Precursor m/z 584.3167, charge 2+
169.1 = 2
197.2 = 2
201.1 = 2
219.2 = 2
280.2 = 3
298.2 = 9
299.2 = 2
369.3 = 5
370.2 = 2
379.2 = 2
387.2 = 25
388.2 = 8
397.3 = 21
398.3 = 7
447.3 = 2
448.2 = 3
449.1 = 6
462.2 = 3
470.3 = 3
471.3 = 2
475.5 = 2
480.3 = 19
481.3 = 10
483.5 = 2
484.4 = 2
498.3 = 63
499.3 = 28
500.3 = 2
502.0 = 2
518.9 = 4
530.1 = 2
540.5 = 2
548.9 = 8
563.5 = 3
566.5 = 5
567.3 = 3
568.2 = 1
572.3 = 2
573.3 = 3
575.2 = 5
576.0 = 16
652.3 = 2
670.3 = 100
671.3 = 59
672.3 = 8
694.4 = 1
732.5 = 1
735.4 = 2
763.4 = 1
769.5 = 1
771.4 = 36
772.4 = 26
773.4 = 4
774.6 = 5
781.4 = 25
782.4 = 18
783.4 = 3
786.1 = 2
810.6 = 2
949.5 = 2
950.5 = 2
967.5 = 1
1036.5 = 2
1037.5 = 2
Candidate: SLPVTPGEPASI
Assignment confidence: 99%
Not ruled out: n/a
Mods: none
Formula: C52H86N12O18
Matched intensity: 59%
Cleavages seen: 7 of 11
Termini: one end was not made by the enzyme
Order not fixed by the main ion series: S1-P3, G7-E8, P9-A10
Interpreted peaks: 219.2: y2, 280.2: b3-H2O, 298.2: b3, 387.2: y4, 388.2: y4+i, 397.3: b4, 398.3: b4+i, 470.3: a5, 480.3: b5-H2O, 498.3: b5, 499.3: b5+i, 573.3: y6, 670.3: y7, 763.4: b8-H2O, 771.4: y8, 781.4: b8, 1036.5: b11

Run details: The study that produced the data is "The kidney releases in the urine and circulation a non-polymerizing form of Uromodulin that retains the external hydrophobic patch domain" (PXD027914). Sample: Homo sapiens. Experimental condition: method: Orbitrap Fusion Lumos, chymotrypsin digest, CID. The peptides result from digestion with chymotrypsin. Fragmentation was done with CID. Expect fragment mass errors of up to 0.5 m/z.